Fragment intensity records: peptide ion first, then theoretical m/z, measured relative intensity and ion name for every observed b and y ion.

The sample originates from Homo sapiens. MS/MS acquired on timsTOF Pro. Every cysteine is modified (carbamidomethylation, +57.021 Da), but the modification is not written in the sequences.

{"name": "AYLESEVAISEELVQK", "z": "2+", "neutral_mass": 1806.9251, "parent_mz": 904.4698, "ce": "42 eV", "peak_list": [[235.108, 248, "b2"], [275.171, 269, "y2"], [348.192, 261, "b3"], [374.240, 119, "y3"], [477.234, 604, "b4"], [487.324, 279, "y4"], [564.266, 305, "b5"], [616.366, 78, "y5"], [693.309, 463, "b6"], [745.409, 402, "y6"], [792.377, 390, "b7"], [832.441, 999, "y7"], [863.415, 305, "b8"], [945.525, 519, "y8"], [976.499, 170, "b9"], [1016.562, 888, "y9"], [1063.531, 81, "b10"], [1115.631, 344, "y10"], [1192.573, 65, "b11"], [1244.673, 95, "y11"], [1321.616, 87, "b12"], [1331.705, 223, "y12"], [1434.700, 12, "b13"], [1460.748, 192, "y13"], [1573.832, 141, "y14"], [1661.827, 95, "b15"]]}

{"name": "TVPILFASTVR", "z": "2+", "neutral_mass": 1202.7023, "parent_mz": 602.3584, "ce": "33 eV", "peak_list": [[462.267, 405, "y4"], [533.304, 458, "y5"], [680.373, 647, "y6"], [793.457, 999, "y7"], [906.541, 263, "y8"], [1003.594, 562, "y9"], [1029.598, 358, "b10"]]}

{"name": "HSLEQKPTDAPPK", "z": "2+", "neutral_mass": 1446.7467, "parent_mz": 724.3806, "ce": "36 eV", "peak_list": [[244.166, 767, "y2"], [341.218, 823, "y3"], [412.255, 711, "y4"], [467.225, 551, "b4"], [527.282, 783, "y5"], [595.283, 336, "b5"], [628.330, 807, "y6"], [723.378, 783, "b6"], [725.383, 999, "y7"], [820.431, 304, "b7"], [853.478, 791, "y8"], [1036.506, 591, "b9"], [1107.543, 392, "b10"], [1110.579, 488, "y10"], [1204.596, 376, "b11"], [1223.663, 360, "y11"]]}

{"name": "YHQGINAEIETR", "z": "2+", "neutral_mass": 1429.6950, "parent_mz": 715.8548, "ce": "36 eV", "peak_list": [[276.167, 843, "y2"], [301.130, 999, "b2"], [429.188, 437, "b3"], [486.210, 437, "b4"], [518.293, 637, "y4"], [599.294, 506, "b5"], [647.336, 437, "y5"], [713.337, 537, "b6"], [718.373, 737, "y6"], [784.374, 699, "b7"], [832.416, 406, "y7"], [913.416, 524, "b8"], [945.500, 368, "y8"], [1002.521, 493, "y9"], [1130.580, 793, "y10"]]}

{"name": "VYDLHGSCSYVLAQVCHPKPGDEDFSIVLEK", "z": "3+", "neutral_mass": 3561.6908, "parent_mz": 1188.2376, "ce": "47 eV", "peak_list": [[488.308, 661, "y4"], [628.309, 492, "b5"], [685.330, 588, "b6"], [688.424, 602, "y6"], [772.362, 419, "b7"], [787.409, 492, "y14 2+"], [835.492, 411, "y7"], [932.393, 264, "b8"], [995.451, 852, "b17 2+"], [1079.562, 492, "y9"], [1085.036, 962, "y19 2+"], [1242.575, 999, "b22 2+"], [1281.557, 933, "b11"], [1348.663, 272, "y12"], [1364.610, 500, "b24 2+"], [1538.202, 691, "b27 2+"]]}

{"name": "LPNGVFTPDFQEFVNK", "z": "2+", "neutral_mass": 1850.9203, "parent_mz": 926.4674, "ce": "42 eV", "peak_list": [[325.187, 990, "b3"], [382.208, 649, "b4"], [481.277, 717, "b5"], [507.293, 367, "y4"], [628.345, 495, "b6"], [729.393, 307, "b7"], [764.394, 427, "y6"], [911.462, 999, "y7"], [941.473, 692, "b9"], [1123.542, 640, "y9"], [1224.589, 265, "y10"], [1345.642, 470, "b12"], [1371.658, 546, "y11"]]}

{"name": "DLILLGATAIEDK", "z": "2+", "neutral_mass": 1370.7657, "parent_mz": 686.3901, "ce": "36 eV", "peak_list": [[229.118, 866, "b2"], [342.202, 999, "b3"], [391.182, 573, "y3"], [455.286, 768, "b4"], [504.266, 538, "y4"], [568.370, 496, "b5"], [575.304, 643, "y5"], [676.351, 929, "y6"], [696.429, 154, "b7"], [747.388, 545, "y7"], [804.410, 915, "y8"], [917.494, 587, "y9"], [1030.578, 726, "y10"]]}

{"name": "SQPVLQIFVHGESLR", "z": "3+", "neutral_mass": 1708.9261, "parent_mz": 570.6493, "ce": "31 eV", "peak_list": [[216.098, 305, "b2"], [504.278, 430, "y4"], [529.293, 430, "y9 2+"], [561.299, 504, "y5"], [649.864, 504, "y11 2+"], [698.358, 485, "y6"], [699.399, 455, "y12 2+"], [747.925, 999, "y13 2+"], [797.426, 615, "y7"], [913.514, 460, "b8"], [944.495, 335, "y8"], [1057.579, 300, "y9"], [1185.637, 300, "y10"], [1298.722, 235, "y11"]]}

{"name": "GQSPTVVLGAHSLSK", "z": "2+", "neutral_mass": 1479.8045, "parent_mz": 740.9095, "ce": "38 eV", "peak_list": [[273.119, 599, "b3"], [434.261, 300, "y4"], [571.320, 422, "y5"], [642.357, 633, "y6"], [669.357, 117, "b7"], [699.378, 644, "y7"], [812.462, 999, "y8"], [911.531, 355, "y9"], [1010.599, 450, "y10"], [1111.647, 272, "y11"], [1208.700, 511, "y12"], [1247.674, 250, "b13"], [1334.706, 544, "b14"]]}

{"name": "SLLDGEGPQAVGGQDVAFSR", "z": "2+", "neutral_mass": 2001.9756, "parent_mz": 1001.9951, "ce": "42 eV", "peak_list": [[409.219, 999, "y3"], [480.257, 631, "y4"], [486.256, 524, "b5"], [694.352, 475, "y6"], [769.373, 325, "b8"], [879.432, 400, "y8"], [897.431, 406, "b9"], [936.453, 612, "y9"], [968.468, 150, "b10"], [1035.522, 693, "y10"], [1067.537, 431, "b11"], [1106.559, 306, "y11"], [1181.580, 524, "b13"], [1331.670, 237, "y13"], [1523.734, 281, "b16"]]}

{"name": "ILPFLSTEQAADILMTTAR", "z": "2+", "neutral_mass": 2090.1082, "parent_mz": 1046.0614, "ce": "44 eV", "peak_list": [[448.251, 203, "y4"], [471.297, 576, "b4"], [579.292, 770, "y5"], [584.381, 550, "b5"], [671.413, 508, "b6"], [692.376, 76, "y6"], [805.460, 999, "y7"], [901.503, 398, "b8"], [920.487, 508, "y8"], [991.524, 880, "y9"], [1062.561, 313, "y10"], [1100.599, 576, "b10"], [1190.620, 940, "y11"], [1507.742, 432, "y14"]]}